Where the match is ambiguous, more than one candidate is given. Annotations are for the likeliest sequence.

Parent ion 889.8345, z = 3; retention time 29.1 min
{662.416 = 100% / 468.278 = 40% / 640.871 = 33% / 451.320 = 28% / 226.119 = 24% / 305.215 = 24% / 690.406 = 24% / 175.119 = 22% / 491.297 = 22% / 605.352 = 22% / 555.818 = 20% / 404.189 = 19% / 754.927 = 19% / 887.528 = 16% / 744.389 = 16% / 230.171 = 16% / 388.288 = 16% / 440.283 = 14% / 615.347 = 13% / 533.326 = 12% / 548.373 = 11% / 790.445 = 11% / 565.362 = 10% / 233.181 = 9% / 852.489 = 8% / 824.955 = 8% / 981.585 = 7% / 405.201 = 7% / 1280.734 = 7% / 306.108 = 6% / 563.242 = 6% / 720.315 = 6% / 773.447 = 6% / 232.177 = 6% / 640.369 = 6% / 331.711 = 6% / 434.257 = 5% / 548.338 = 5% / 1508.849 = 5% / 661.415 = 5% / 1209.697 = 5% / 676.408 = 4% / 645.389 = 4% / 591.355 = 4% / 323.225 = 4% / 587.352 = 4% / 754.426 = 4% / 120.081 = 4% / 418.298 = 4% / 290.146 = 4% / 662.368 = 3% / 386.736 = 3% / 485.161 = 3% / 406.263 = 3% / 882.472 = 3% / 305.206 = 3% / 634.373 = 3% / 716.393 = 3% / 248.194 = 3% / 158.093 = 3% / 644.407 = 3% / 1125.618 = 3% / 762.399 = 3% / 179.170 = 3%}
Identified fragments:
mz,ion
226.12,int. PQ
305.22,intact tag
331.71,y_3^2
406.26,a_1
434.26,b_1
451.32,y_1
491.30,b_3^2
548.34,y_2-17
555.82,b_4^2
565.36,y_2
605.35,b_5^2
640.87,b_6^2
644.41,y_3-18
645.39,y_3-17
662.42,y_3
690.41,b_7^2
754.93,b_8^2
773.45,y_4-17
790.45,b_9^2
824.96,b_10-18^2
882.47,b_11-17^2
887.53,y_5
981.59,b_3
1209.70,b_5
1280.73,b_6
1508.85,b_8
Potential peptides:
* [TMTpro]-EK[TMTpro]DEVAVEASNPQPNK[TMTpro], very high, 99%
Mods: a TMTpro tag on the N-terminus, a TMTpro tag on K2 and a TMTpro tag on K16 | Chemical formula: C97[13C]21H194N24[15N]6O38 | Theoretical neutral mass: 2666.4697 Da | Error: +4.5 ppm | Cleavages seen: 12 of 15 | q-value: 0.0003 | Protein: Cap binding complex dependent translation initiation factor (Ctif, A0A8I6AQ79) | Protein positions: 356-371 | Taxon: Rattus norvegicus | Precursor neutral mass: 2666.482 Da

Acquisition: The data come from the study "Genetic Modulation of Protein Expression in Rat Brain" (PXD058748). Source organism: Rattus norvegicus. Sample details: material: whole brain. Peptides were produced with trypsin as the protease. Precursors were fragmented using HCD; instrument: Orbitrap Fusion.